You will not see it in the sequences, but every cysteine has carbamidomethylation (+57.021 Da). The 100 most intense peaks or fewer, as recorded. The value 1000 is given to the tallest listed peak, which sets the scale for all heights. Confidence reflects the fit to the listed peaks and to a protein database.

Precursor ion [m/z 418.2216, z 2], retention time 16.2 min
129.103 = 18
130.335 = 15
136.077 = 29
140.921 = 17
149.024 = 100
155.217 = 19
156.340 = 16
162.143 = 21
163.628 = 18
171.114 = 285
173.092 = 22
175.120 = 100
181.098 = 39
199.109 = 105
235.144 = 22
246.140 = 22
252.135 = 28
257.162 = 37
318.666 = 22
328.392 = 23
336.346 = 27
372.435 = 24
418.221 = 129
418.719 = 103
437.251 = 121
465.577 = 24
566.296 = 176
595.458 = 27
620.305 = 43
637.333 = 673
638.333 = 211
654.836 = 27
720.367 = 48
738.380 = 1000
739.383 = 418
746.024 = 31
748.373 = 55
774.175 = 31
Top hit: PTAEYVR
Match probability: 99%
Modified residues: none | Elemental formula: C37H58N10O12 | Error: +6.1 ppm | Intensity explained: 86% | Protein match: NEDD4-like E3 ubiquitin-protein ligase WWP2 (WWP2, O00308) | Residues: 361-367 | Residues the ladder does not order: Y5-V6
Ion assignments:
  136.077 imm Y
  171.114 a2
  173.092 internal TA
  175.120 y1
  181.098 b2-H2O
  199.109 b2
  252.135 b3-H2O
  257.162 y2-NH3
  418.221 parent^2
  418.719 parent^2+i
  437.251 y3
  566.296 y4
  620.305 y5-NH3
  637.333 y5
  638.333 y5+i
  720.367 y6-H2O
  738.380 y6
  739.383 y6+i

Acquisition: Organism: Homo sapiens. The protease here was trypsin. Peptide fragmentation: HCD.